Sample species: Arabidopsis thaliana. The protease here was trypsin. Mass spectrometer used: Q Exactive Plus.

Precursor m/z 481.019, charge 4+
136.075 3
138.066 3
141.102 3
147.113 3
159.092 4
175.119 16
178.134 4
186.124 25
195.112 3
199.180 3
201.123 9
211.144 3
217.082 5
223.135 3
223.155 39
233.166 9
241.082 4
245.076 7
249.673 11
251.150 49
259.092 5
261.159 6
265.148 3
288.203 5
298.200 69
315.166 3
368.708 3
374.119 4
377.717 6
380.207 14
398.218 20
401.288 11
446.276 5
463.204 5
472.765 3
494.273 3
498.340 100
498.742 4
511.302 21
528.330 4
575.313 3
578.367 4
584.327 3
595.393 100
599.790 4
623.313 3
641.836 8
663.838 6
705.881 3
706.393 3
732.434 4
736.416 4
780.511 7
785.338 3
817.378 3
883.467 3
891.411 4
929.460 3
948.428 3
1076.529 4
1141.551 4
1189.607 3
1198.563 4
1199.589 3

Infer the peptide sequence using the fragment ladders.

The precursor's neutral mass is 1920.047 Da, given m/z 481.019 and charge 4+.

y series, read from the C-terminus, beginning at water plus a proton (19.018):
y1 175.119: +156.101 = R
y2 288.203: +113.084 = L/I
y3 401.288: +113.085 = L/I
y4 498.340: +97.052 = P
y5 595.393: +97.053 = P
y7 780.511: +185.118 = perhaps G + K (order unknown)
From the last y ion to the intact peptide (MH+): 1140.54 = a gap of unknown composition

b ions: N-terminus first, starting mass one proton (1.007):
b2 251.150: +250.143 = perhaps H + L/I (order unknown)
b3 398.218: +147.068 = F
b4 511.302: +113.084 = L/I
b(n) 883.467: +372.165 = possibly W + W
b(n) 1141.551: +258.084 = possibly E + E
b(n) 1198.563: +57.012 = G

Across the two ladders, b 1198.563 to the complement of y 595.393: 128.11 = K

Together the steps give <250.143>FL<372.165><258.084>GKPPLLR, with each open stretch written as its mass. Read L as L or I.

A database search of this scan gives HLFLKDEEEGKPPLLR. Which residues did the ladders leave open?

HL accounts for the 250.143 gap (calc. 250.143).
KDE accounts for the 372.165 gap (calc. 372.164).
EE accounts for the 258.084 gap (calc. 258.085).
Peptide mass: 1920.047 Da (calculated).

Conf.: 99%
Assignments:
* 175.119 = y1
* 186.124 = int. GK
* 195.112 = int. PP
* 211.144 = int. PL
* 217.082 = int. DE-CO
* 223.155 = a2
* 233.166 = int. LF-CO
* 241.082 = int. EE-H2O
* 245.076 = int. DE
* 249.673 = y4^2
* 251.150 = b2
* 259.092 = int. EE
* 261.159 = int. LF
* 288.203 = y2
* 298.200 = y5^2
* 315.166 = int. EGK
* 368.708 = b6-H2O^2
* 374.119 = int. DEE
* 377.717 = b6^2
* 380.207 = b3-H2O
* 398.218 = b3
* 401.288 = y3
* 446.276 = y8-H2O^2
* 498.340 = y4
* 511.302 = b4
* 575.313 = y10-H2O^2
* 578.367 = y5-NH3
* 584.327 = y10^2
* 595.393 = y5
* 599.790 = b10^2
* 641.836 = y11^2
* 663.838 = b11^2
* 705.881 = y12^2
* 736.416 = b6-H2O
* 780.511 = y7
* 883.467 = b7
* 1141.551 = b9
* 1198.563 = b10